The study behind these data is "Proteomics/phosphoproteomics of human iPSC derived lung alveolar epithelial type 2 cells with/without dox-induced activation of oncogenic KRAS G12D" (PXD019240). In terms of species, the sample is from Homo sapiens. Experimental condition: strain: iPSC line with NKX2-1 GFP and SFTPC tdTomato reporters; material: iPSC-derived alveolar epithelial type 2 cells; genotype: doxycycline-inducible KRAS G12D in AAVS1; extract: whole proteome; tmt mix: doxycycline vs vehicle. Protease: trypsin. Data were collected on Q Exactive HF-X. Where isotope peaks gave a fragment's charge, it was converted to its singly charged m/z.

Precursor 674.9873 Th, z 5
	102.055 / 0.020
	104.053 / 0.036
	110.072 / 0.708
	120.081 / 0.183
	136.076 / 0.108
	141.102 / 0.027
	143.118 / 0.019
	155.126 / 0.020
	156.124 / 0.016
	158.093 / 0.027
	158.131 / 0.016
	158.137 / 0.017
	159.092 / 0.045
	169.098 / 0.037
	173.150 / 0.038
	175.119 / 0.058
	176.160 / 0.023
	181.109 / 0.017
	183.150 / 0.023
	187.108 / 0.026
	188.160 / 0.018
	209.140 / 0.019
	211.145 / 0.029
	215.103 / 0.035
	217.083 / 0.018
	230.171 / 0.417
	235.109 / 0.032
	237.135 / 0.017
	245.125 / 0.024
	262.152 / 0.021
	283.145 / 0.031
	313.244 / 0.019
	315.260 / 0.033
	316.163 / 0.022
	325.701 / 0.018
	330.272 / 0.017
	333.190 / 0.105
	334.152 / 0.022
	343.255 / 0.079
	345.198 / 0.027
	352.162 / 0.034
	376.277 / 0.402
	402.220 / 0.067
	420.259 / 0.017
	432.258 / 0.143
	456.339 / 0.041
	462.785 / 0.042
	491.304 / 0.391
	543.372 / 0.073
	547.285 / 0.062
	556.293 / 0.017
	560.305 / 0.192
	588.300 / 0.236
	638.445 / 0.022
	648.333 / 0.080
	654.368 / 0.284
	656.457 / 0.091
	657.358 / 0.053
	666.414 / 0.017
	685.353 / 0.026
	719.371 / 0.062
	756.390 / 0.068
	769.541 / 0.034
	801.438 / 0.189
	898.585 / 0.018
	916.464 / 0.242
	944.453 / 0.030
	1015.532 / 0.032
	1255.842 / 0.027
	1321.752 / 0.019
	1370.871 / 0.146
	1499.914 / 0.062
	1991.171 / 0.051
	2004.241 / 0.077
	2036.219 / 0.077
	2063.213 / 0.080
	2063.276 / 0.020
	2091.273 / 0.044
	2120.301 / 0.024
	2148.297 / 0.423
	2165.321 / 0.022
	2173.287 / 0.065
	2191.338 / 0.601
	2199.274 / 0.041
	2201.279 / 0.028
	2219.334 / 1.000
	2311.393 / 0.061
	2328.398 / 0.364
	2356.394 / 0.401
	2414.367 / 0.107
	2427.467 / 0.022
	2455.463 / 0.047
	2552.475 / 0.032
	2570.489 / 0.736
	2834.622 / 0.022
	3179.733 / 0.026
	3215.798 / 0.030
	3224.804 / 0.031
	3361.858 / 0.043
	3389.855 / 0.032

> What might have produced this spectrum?
* [TMT6plex]-LLSLLEK[TMT6plex]DEFK[TMT6plex]SGAHVDFYDK[TMT6plex] (prob. 0.99)

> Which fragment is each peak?
102.055 immonium E, 110.072 immonium H, 120.081 immonium F, 136.076 immonium Y, 187.108 internal VD-CO, 209.140 internal HV-CO, 215.103 internal VD, 230.171 tag ion, 237.135 internal HV, 315.260 a1, 343.255 b1, 352.162 internal HVD, 376.277 y1, 456.339 b2, 491.304 y2, 543.372 b3, 638.445 b4-H2O, 654.368 y3, 656.457 b4, 769.541 b5, 801.438 y4, 898.585 b6, 916.464 y5, 1015.532 y6, 1255.842 b7, 1370.871 b8, 1499.914 b9, 2004.241 b11, 2063.276 a12, 2091.273 b12, 2120.301 a13, 2148.297 b13, 2191.338 a14, 2219.334 b14, 2328.398 a15, 2356.394 b15, 2427.467 a16, 2455.463 b16, 2552.475 b17-H2O, 2570.489 b17

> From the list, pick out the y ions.
y1, y2, y3, y4, y5 and y6.